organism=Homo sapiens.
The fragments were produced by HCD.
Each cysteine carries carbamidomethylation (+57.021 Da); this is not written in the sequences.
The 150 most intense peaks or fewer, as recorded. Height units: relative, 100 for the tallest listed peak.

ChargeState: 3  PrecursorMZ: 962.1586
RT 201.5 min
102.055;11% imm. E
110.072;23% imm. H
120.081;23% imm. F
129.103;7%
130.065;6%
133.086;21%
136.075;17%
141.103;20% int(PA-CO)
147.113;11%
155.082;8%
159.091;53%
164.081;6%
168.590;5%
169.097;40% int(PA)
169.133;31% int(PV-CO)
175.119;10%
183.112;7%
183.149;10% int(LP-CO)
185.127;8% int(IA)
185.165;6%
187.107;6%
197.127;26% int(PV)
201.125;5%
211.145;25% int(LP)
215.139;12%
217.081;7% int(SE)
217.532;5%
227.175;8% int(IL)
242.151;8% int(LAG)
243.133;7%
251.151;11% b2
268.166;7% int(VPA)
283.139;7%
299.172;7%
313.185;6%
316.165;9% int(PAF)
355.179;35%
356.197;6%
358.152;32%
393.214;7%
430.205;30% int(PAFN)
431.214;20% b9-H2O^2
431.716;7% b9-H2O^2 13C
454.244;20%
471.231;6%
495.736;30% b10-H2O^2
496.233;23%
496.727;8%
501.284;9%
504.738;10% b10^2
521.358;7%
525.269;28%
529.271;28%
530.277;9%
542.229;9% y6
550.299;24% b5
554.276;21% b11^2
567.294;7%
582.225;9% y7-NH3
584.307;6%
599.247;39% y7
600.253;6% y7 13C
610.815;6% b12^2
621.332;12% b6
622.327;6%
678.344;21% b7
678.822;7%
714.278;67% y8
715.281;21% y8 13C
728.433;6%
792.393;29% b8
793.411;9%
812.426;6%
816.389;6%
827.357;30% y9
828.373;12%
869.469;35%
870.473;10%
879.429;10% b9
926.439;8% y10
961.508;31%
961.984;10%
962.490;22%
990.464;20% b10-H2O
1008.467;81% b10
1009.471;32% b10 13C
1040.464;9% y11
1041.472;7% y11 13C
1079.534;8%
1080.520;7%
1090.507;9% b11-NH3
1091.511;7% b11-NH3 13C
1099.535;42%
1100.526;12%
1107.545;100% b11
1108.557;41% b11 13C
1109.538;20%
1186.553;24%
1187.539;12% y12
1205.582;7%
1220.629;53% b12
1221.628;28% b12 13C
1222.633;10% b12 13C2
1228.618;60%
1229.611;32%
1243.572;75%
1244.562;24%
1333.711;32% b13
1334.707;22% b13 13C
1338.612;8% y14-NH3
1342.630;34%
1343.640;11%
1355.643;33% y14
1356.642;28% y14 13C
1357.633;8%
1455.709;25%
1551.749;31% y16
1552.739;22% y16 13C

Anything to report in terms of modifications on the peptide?
Reportable modification: yes; deamidation on N22.

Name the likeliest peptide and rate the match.
HIADLAGNSEVILPVPAFNVIN[Deamidated]GGSHAGN - near certain, 99%

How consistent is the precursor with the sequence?
Calculation gives m/z 962.1578, hence an error of +0.8 ppm.

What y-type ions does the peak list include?
y6, y7, y8, y9, y10, y11, y12, y14 and y16.

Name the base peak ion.
Assignment for m/z 1107.545: b11, i.e. the first 11 residues (HIADLAGNSEV), charge 1+.

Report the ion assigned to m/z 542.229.
m/z 542.229 is assigned as y6, that is, the last 6 residues (GSHAGN), charge 1+.